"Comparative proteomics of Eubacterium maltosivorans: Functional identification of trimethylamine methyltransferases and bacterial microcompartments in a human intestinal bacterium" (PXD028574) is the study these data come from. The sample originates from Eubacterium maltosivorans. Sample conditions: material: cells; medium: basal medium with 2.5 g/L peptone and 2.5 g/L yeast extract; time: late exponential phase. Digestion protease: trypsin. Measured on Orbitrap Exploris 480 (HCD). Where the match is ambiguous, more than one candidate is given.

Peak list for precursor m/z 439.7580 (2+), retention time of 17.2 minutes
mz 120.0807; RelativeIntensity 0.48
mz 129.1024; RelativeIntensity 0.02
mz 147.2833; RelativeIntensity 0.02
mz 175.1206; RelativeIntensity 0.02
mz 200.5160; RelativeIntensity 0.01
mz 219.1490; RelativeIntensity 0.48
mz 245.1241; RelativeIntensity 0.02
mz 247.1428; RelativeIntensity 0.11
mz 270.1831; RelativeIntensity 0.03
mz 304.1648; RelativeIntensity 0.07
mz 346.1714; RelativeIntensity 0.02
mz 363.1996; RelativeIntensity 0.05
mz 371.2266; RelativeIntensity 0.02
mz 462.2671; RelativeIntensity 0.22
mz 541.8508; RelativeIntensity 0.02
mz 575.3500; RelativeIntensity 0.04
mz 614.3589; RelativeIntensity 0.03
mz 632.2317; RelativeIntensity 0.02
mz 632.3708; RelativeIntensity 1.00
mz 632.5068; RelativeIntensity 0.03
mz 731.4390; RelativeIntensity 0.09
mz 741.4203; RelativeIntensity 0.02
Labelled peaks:
120.0807 → immonium F
175.1206 → y(1)+
219.1490 → a(2)+
245.1241 → y(2)-NH3+
247.1428 → b(2)+
270.1831 → VGI internal
304.1648 → b(3)+
346.1714 → y(3)-NH3+
363.1996 → y(3)+
371.2266 → GIVT internal
462.2671 → y(4)+
575.3500 → y(5)+
614.3589 → y(6)-H2O+
632.3708 → y(6)+
731.4390 → y(7)+
Sequences that fit:
1. FVGIVTSR (confidence 99%)
Error: -0.8 ppm
Matched intensity: 95%
Backbone bonds with an ion: 6 of 7
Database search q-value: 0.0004
Measured neutral mass: 877.501 Da